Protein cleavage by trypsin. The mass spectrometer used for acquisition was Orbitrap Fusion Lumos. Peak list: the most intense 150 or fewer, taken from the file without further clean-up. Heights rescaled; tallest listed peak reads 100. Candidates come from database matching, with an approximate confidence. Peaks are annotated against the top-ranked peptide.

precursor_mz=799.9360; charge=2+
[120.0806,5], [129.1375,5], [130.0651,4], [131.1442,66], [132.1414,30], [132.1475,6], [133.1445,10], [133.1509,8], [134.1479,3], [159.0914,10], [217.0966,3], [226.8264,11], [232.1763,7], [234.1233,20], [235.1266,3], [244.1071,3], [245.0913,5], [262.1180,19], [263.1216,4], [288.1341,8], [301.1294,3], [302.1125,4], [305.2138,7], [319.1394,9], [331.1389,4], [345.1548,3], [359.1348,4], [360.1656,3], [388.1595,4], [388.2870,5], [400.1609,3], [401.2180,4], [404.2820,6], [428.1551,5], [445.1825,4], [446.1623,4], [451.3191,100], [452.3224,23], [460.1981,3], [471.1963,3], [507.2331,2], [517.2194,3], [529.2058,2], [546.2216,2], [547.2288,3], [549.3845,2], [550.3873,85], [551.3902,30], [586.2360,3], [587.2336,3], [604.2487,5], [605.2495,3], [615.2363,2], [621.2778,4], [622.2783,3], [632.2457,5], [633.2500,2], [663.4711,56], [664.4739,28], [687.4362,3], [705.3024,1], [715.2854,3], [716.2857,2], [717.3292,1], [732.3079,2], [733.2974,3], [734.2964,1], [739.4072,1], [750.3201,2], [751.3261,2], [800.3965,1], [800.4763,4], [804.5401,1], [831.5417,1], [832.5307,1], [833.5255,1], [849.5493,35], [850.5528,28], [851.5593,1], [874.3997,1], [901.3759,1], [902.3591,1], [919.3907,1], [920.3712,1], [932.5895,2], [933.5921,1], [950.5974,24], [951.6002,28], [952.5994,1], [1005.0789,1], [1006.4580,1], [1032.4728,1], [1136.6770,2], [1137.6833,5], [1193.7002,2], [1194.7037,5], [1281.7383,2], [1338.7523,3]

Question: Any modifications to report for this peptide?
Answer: Yes, list a TMTpro tag on K11.

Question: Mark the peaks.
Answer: 120.0806 (Imm-F), 129.1375 (reporter ion), 131.1442 (reporter ion), 132.1414 (reporter ion), 132.1475 (reporter ion), 133.1445 (reporter ion), 133.1509 (reporter ion), 134.1479 (reporter ion), 159.0914 (Imm-W), 234.1233 (a2), 235.1266 (a2 iso1), 244.1071 (b2-H2O), 245.0913 (b2-NH3), 262.1180 (b2), 263.1216 (b2 iso1), 288.1341 (int WT), 301.1294 (b3-H2O), 302.1125 (b3-NH3), 305.2138 (tag ion), 319.1394 (b3), 331.1389 (int SGW), 345.1548 (int GWT), 388.1595 (b4-H2O), 401.2180 (int TWL), 445.1825 (b5-H2O), 446.1623 (b5-NH3), 451.3191 (y1), 452.3224 (y1 iso1), 550.3873 (y2), 551.3902 (y2 iso1), 632.2457 (b6-NH3), 633.2500 (b6-NH3 iso1), 663.4711 (y3), 664.4739 (y3 iso1), 732.3079 (b7-H2O), 733.2974 (b7-NH3), 734.2964 (b7-NH3 iso1), 750.3201 (b7), 751.3261 (b7 iso1), 831.5417 (y4-H2O), 832.5307 (y4-NH3), 849.5493 (y4), 850.5528 (y4 iso1), 851.5593 (y4 iso2), 932.5895 (y5-H2O), 933.5921 (y5-H2O iso1), 950.5974 (y5), 951.6002 (y5 iso1), 952.5994 (y5 iso2), 1136.6770 (y6), 1193.7002 (y7)

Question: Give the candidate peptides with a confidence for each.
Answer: NFGSGWTWLVK(tmtpro)
Reliability: confident